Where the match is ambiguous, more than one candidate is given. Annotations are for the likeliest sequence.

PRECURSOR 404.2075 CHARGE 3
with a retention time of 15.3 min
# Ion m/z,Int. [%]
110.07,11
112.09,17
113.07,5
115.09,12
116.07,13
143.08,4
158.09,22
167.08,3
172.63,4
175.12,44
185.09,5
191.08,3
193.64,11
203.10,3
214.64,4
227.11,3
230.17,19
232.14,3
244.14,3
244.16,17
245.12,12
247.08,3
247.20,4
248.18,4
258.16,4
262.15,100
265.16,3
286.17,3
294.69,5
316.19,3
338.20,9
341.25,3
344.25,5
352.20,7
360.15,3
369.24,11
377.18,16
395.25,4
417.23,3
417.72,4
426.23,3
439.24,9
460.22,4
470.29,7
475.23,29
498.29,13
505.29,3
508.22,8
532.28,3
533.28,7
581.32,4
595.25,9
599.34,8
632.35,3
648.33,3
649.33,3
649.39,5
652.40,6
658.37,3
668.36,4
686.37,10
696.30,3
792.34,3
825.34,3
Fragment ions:
y1	175.12
y2	262.15
y3	377.18
y4	508.22
y5	595.25
y6	696.30
y7	825.34
b1++	193.64
b2++	258.16
b4++	352.20
b5++	417.72
b6++	475.23
y1-NH3	158.09
y2-H2O	244.14
y2-NH3	245.12
y3-NH3	360.15
b2-NH3	498.29
b3-NH3	599.34
b4-NH3	686.37
internal MD	247.08
imm(R-NH3)	112.09
tag ion	230.17
Hits:
1. [+229.1629]-RETSMDSR: 99%
Mods: a TMT 6/10/11-plex tag on the N-terminus
Calculated monoisotopic mass: 1209.5975 Da
Precursor error: +2.6 ppm
Share of listed intensity explained: 61%
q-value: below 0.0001
Species: Homo sapiens
Neutral mass: 1209.601 Da

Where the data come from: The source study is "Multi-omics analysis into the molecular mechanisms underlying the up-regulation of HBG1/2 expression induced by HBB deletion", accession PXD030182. Organism(s): Homo sapiens. Protease for the digest: trypsin. Instrument: LTQ Orbitrap; fragmentation: HCD.